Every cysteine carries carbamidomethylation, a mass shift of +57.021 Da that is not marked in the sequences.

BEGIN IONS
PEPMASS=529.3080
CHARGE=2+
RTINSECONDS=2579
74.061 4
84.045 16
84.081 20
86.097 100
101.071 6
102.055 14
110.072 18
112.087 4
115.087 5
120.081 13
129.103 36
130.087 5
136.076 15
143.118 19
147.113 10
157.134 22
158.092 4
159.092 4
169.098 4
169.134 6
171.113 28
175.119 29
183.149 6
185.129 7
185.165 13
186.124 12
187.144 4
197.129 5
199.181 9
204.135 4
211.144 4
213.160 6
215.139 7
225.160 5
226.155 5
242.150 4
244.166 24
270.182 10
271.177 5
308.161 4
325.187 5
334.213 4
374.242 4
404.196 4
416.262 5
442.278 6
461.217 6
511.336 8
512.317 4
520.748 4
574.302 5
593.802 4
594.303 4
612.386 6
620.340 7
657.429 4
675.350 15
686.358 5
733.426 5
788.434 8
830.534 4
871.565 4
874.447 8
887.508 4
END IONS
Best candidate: VAVITLGCPK, very high
Theoretical neutral mass: 1056.6002 Da
Cleavages seen: 8 of 9
Fragment assignments:
147.113: y_1 +K
244.166: y_2 +P
404.196: y_3 +C
461.217: y_4 +G
574.302: y_5 +L
675.350: y_6 +T
788.434: y_7 +I
887.508: y_8 +V
171.113: b_2 +VA
270.182: b_3 +V
129.103: y_1-H2O
130.087: y_1-NH3
226.155: y_2-H2O
143.118: a_2
74.061: imm(T)
84.081: imm(K-NH3)
86.097: imm(L/I)

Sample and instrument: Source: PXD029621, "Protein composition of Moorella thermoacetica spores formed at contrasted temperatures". Sample organism: Moorella thermoacetica ATCC 39073. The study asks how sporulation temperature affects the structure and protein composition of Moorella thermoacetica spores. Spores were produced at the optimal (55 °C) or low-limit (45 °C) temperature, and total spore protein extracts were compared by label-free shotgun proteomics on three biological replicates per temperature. Conditions of this sample: strain: ATCC 39073; material: spores; treatment: sporulation at 55 °C; medium: meat liver agar; extract: total spore protein extract. Cleaved with trypsin. Recorded with HCD fragmentation (instrument: Exactive Plus).